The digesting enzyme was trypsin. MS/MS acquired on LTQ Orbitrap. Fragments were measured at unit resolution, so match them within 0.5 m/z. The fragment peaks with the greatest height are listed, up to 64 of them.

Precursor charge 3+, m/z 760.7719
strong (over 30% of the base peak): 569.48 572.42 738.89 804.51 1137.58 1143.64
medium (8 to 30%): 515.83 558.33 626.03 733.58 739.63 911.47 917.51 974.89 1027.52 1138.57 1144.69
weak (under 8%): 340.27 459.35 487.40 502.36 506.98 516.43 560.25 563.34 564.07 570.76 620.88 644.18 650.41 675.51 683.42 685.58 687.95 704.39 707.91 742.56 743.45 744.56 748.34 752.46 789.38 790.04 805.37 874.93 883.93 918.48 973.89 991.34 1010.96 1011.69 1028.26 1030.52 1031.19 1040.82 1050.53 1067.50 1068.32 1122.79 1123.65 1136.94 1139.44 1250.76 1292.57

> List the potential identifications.
ILKAHGLAPEIPEDLYFLIK
Confidence: 0.99

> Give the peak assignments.
y(4)-18 (502.36); b(10)^2+ (515.83); b(5) (563.34); y(9)^2+ (569.48); b(11)^2+ (572.42); b(12)^2+ (620.88); y(10)^2+ (626.03); y(5) (683.42); b(7) (733.58); y(12)^2+ (738.89); b(8) (804.51); b(8) isotope (805.37); y(7) (911.47); y(18)^2+ (1027.52); b(10) (1030.52); y(9) (1137.58); y(9) isotope (1138.57); b(11) (1143.64); b(11) isotope (1144.69); y(10) (1250.76)

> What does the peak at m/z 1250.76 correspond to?
At m/z 1250.76: y(10), corresponding to the last 10 residues (IPEDLYFLIK), charge 1+.